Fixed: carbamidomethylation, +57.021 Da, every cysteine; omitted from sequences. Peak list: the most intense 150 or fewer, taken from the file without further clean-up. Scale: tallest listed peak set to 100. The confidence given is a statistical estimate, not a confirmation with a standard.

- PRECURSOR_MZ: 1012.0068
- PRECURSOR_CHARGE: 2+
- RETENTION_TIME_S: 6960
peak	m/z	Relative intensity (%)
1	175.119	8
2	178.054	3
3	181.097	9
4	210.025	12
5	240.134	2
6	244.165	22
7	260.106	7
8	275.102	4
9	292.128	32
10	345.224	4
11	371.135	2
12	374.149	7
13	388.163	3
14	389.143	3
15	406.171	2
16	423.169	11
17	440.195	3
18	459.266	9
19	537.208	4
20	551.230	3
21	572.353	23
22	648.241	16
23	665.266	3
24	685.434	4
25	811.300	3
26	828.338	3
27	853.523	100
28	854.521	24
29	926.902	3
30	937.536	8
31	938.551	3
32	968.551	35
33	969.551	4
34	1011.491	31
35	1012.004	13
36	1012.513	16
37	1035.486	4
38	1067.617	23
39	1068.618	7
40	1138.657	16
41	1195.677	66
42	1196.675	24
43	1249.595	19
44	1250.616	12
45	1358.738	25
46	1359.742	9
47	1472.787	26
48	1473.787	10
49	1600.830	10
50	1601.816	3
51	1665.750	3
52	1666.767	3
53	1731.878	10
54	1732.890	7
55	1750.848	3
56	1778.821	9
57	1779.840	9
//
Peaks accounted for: 175.119: y1, 260.106: int QM, 275.102: b2-NH3, 292.128: b2, 345.224: y3, 374.149: int MQN, 388.163: int QMQ, 406.171: int QNY, 423.169: b3, 459.266: y4, 537.208: int MQNY, 551.230: b4, 572.353: y5, 648.241: b5-NH3, 665.266: b5, 685.434: y6, 811.300: b6-NH3, 828.338: b6, 853.523: y8, 854.521: y8 M+1, 968.551: y9, 969.551: y9 M+1, 1012.004: precursor++, 1012.513: precursor++ M+1, 1067.617: y10, 1068.618: y10 M+1, 1138.657: y11, 1195.677: y12, 1196.675: y12 M+1, 1358.738: y13, 1359.742: y13 M+1, 1472.787: y14, 1473.787: y14 M+1, 1600.830: y15, 1731.878: y16, 1732.890: y16 M+1
Sequence: YQMQNYGAVDPAILNGLR - firm
PTMs: none | Elemental formula: C89H139N25O27S | Theoretical neutral mass: 2021.9993 Da | Matched intensity: 77% | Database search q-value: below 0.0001 | Protein: HTH-type quorum-sensing regulator RhlR (rhlR, P54292) | Location: 72-89 | Protein's organism: Pseudomonas aeruginosa | Observed mass: 2021.999 Da

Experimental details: In terms of species, the sample is from Pseudomonas aeruginosa PAO1. Sample conditions: strain: PAO1; material: cell lysate; medium: iron-starvation medium. Digestion of the proteins employed trypsin. The instrument used was Q Exactive.